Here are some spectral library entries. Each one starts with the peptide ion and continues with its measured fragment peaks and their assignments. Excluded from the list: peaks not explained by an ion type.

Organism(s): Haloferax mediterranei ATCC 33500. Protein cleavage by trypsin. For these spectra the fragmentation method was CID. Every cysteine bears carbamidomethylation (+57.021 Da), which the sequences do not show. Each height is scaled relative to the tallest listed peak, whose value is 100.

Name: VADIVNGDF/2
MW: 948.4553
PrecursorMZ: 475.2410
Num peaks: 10
72.079 31 imm. V
120.080 100 imm. F
143.117 32 a(2)
166.083 36 y(1)
286.143 32 b(3)
328.184 12 int. DIV
399.223 57 b(4)
435.155 18 y(4)-NH3
452.180 33 y(4)
498.285 13 b(5)
Conf.: 90%